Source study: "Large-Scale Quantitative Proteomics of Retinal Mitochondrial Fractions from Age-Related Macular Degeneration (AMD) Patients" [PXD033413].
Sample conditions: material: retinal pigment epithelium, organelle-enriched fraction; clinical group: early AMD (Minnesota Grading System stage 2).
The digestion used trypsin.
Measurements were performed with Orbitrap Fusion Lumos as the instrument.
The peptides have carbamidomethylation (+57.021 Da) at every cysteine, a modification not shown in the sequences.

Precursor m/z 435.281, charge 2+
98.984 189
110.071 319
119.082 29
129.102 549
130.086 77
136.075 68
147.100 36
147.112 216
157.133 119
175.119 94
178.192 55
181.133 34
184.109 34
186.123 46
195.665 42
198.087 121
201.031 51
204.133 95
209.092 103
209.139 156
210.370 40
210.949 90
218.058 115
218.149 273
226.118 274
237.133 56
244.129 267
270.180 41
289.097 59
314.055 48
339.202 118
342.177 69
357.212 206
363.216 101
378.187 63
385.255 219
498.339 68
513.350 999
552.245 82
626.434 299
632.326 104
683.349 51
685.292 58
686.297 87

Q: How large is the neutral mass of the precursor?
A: (m/z − 1.00728) × 2 = 868.547 Da.

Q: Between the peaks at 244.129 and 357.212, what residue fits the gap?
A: They sit 113.083 apart, and that matches leucine or isoleucine (L/I) (residue mass 113.084).

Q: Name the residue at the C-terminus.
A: K, that is, lysine.

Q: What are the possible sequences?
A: DKIPIRK
Confidence in the match: good, 85%
Runners-up: none of these (speculative, 15%)

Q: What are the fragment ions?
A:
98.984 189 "?"
110.071 319 "?"
119.082 29 "?"
129.102 549 "y1-H2O"
130.086 77 "y1-NH3"
136.075 68 "?"
147.100 36 "?"
147.112 216 "y1"
157.133 119 "?"
175.119 94 "?"
178.192 55 "?"
181.133 34 "?"
184.109 34 "?"
186.123 46 "?"
195.665 42 "?"
198.087 121 "?"
201.031 51 "?"
204.133 95 "?"
209.092 103 "?"
209.139 156 "?"
210.370 40 "?"
210.949 90 "?"
218.058 115 "?"
218.149 273 "?"
226.118 274 "b2-H2O"
237.133 56 "?"
244.129 267 "b2"
270.180 41 "?"
289.097 59 "?"
314.055 48 "?"
339.202 118 "b3-H2O"
342.177 69 "?"
357.212 206 "b3"
363.216 101 "?"
378.187 63 "?"
385.255 219 "?"
498.339 68 "?"
513.350 999 "y4"
552.245 82 "?"
626.434 299 "y5"
632.326 104 "?"
683.349 51 "?"
685.292 58 "?"
686.297 87 "?"

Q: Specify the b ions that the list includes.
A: b2 and b3.

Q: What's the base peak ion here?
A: Assignment for m/z 513.350: y4, i.e. the last 4 residues (PIRK), charge 1+.

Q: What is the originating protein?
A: Insulin-like growth factor 1 receptor (IGF1R, P08069), residues 666 to 672.